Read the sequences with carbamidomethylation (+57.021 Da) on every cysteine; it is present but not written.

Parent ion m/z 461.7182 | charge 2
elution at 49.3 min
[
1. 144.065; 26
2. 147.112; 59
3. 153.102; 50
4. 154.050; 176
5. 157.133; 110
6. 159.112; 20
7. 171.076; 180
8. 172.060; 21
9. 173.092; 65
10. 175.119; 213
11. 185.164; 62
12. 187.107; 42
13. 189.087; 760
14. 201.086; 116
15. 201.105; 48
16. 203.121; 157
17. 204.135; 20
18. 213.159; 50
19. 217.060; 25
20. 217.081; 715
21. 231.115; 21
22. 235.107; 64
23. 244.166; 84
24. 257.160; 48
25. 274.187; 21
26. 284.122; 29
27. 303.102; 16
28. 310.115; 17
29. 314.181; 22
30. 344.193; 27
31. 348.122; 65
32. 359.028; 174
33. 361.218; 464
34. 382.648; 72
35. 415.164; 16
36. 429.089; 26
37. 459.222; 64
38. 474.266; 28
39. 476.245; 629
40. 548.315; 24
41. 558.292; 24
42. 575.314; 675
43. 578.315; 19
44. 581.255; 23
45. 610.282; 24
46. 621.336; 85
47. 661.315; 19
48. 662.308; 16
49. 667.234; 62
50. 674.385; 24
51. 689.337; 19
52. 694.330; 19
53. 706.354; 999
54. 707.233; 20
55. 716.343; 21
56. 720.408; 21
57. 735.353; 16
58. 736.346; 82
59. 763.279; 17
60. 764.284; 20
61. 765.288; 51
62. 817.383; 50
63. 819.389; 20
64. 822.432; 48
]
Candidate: SEMVDSVR, probability 99%
Molecular formula: C36H63N11O15S | Calculated mass: 921.4226 Da | Precursor mass error: -0.8 ppm | Share of listed intensity explained: 69% | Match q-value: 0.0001 | Species: Bdellovibrio bacteriovorus | Observed mass: 921.422 Da
Assigned peaks:
706.354  y6
189.087  a2
217.081  b2
575.314  y5
476.245  y4
361.218  y3
175.119  y1
203.121  int. MV-CO
348.122  b3
459.222  y4-NH3
817.383  y7-H2O
257.160  y2-NH3
187.107  int. SV
344.193  y3-NH3
558.292  y5-NH3
274.187  y2
231.115  int. MV
159.112  int. SV-CO

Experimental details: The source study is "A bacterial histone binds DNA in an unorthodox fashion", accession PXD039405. The sample: organism: Bdellovibrio bacteriovorus; material: cells; extract: whole cell extract; method: Q Exactive, HCD, 120 min gradient. The protease here was trypsin. MS/MS fragmentation: HCD.